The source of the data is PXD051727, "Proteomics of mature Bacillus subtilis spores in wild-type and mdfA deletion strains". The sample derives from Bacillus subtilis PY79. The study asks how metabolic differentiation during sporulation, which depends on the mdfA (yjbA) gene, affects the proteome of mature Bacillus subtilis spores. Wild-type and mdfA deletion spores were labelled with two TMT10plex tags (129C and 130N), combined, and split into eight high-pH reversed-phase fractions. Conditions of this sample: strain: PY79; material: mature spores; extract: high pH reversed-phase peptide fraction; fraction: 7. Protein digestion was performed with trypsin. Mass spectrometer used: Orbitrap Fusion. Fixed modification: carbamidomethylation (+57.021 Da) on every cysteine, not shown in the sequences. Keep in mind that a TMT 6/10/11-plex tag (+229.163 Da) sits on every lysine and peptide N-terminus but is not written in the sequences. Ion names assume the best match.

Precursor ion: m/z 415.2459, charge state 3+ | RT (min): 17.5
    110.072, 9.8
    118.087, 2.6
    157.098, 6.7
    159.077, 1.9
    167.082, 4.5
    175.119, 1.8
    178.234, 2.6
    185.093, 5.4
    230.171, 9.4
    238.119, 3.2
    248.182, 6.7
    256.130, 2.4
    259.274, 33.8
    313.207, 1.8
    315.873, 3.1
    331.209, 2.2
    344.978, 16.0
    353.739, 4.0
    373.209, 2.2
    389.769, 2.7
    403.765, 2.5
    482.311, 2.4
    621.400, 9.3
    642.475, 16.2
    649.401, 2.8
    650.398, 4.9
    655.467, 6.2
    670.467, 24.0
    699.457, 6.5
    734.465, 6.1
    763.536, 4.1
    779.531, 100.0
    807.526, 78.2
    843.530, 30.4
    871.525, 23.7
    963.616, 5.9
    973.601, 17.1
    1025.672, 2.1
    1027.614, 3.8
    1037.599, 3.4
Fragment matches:
118.087  y1 +V
373.209  y4 +PSA
734.465  b2 +M(+15.99)K
871.525  b3 +H
670.467  b2-CH4SO
807.526  b3-CH4SO
1037.599  b5-H2O
843.530  a3
110.072  immonium H
230.171  tag ion
Possible identities:
1) M(+15.99)KHPSAV (0.95)
PTMs: oxidation on M1; Chemical formula: C49[13C]8H96N12[15N]2O14S; Calculated mass: 1242.7160 Da; Matched intensity: 40%; Cleavages seen: 3 of 6; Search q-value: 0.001; Protein: Glyceraldehyde-3-phosphate dehydrogenase 2 (gapB, O34425); Residues: 334-340; Neutral mass: 1242.716 Da